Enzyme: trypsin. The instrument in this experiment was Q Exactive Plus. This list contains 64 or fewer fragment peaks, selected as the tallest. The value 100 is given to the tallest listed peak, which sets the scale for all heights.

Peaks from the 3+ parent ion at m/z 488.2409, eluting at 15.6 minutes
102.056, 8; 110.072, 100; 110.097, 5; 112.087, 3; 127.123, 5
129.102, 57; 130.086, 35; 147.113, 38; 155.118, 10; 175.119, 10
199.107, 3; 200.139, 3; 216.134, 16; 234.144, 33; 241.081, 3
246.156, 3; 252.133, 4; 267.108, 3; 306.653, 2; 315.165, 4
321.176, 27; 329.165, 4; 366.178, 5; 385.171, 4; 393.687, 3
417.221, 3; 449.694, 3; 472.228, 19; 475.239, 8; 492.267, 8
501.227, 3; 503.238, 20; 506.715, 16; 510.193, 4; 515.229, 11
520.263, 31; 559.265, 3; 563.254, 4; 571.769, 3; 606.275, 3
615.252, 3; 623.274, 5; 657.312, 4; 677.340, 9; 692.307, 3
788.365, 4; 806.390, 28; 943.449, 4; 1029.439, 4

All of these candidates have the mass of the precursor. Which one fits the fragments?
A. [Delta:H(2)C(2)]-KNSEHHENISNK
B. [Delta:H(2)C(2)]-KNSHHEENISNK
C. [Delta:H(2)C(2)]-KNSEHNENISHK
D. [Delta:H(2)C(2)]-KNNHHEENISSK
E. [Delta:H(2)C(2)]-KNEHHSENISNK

Best fit: D
Matching b and y ions: 2 for A, 2 for B, 2 for C, 14 for D and 2 for E.

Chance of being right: 90%
Peak labels:
mz,ion
147.113,y1
234.144,y2
321.176,y3
677.340,y6
806.390,y7
943.449,y8
472.228,y8(2+)
155.118,b1
520.263,b4
329.165,b5(2+)
393.687,b6(2+)
1029.439,b8
515.229,b8(2+)
571.769,b9(2+)
129.102,y1-H2O
130.086,y1-NH3
216.134,y2-H2O
252.133,b2-NH3
366.178,b3-NH3
503.238,b4-NH3
385.171,b6-NH3(2+)
449.694,b7-NH3(2+)
506.715,b8-NH3(2+)
563.254,b9-NH3(2+)
606.275,b10-H2O(2+)
127.123,a1
492.267,a4
267.108,internal-HE
315.165,internal-NIS
510.193,internal-HEEN
102.056,immonium E
110.072,immonium H